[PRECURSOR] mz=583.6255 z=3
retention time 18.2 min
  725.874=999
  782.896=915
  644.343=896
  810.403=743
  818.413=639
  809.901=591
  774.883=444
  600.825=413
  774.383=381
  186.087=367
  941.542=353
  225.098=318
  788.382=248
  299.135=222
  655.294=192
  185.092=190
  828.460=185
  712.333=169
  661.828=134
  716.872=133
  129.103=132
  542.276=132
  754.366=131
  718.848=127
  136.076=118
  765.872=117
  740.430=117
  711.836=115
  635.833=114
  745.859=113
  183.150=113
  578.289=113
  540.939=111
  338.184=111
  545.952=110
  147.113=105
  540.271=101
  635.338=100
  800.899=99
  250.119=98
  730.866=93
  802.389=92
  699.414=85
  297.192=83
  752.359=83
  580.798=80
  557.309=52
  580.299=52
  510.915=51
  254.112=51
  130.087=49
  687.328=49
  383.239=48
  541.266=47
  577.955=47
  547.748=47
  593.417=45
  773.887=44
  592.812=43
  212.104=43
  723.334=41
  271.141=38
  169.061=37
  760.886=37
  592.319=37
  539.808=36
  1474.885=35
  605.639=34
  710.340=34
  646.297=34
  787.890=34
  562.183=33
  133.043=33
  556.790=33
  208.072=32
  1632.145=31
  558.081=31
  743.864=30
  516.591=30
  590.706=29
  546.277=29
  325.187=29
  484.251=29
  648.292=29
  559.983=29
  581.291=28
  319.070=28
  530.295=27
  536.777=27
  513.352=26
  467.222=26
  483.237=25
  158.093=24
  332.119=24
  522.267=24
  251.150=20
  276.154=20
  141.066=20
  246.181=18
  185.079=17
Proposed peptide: (ac)-AANYSSTSTRREHVK
How sure: 0.99
Not ruled out: none found
Modified residues: acetylation on the N-terminus
Theoretical neutral mass: 1747.8602 Da
Error: -3.1 ppm
Taxon: Homo sapiens
Neutral mass: 1747.855 Da
Ion assignments:
mz,ion
725.874,y12++
782.896,y13++
644.343,y11++
810.403,y14-NH3++ 13C
818.413,y14++
809.901,y14-NH3++
774.883,y13-NH3++ 13C
600.825,y10++
774.383,y13-NH3++
186.087,internal AN
299.135,b3
185.092,b2
716.872,y12-H2O++
129.103,y1-H2O
136.076,Imm-Y
635.833,y11-NH3++
147.113,y1
635.338,y11-H2O++
752.359,b13++
557.309,y9++
130.087,y1-NH3
383.239,y3
577.955,p-NH3+++
773.887,y13-H2O++
271.141,a3
592.319,y10-NH3++
484.251,y12+++
158.093,internal AN-CO
522.267,y13+++
246.181,y2

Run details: Sample source (organism): Homo sapiens. Experimental condition: strain: U2OS; treatment: hydroxyurea; time: 24 h; extract: His10-SUMO-2 conjugate purification (denaturing). Enzyme: trypsin. Method used for fragmentation: HCD.